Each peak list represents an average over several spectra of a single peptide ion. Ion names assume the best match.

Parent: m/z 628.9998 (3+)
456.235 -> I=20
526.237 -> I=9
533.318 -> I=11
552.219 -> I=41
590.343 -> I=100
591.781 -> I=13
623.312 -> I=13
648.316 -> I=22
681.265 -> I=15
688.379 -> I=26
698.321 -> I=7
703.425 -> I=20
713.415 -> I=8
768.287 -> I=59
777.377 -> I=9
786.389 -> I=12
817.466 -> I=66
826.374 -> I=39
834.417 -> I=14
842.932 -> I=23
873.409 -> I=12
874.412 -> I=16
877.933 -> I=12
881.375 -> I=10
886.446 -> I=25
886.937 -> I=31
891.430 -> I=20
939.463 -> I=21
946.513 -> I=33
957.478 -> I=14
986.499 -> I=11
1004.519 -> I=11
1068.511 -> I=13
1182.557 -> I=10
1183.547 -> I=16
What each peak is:
y5 533.318
y6 +G 590.343
y7 +I 703.425
y8 +N 817.466
y9 +E 946.513
y14^2 786.389
y15^2 +L 842.932
y16^2 +S 886.446
b6 698.321
b7 +Q 826.374
b8 +I 939.463
b9 +E 1068.511
b10 +N 1182.557
b10^2 591.781
b11^2 +I 648.316
y14-18^2 777.377
y15-17^2 834.417
y16-17^2 877.933
b9-17^2 526.237
p-17^3 623.312
y16^2 isotope 886.937
Ranking: {"LSLSHC(+57.02)QIENIGSSLVK": "almost certain, 99%"}
Chemical formula: C80H137N23O27S
Theoretical neutral mass: 1883.9775 Da
Intensity explained: 64%
Backbone bonds with an ion: 10 of 16

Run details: The sample was taken from Zea mays. MS2 fragmentation method: CID.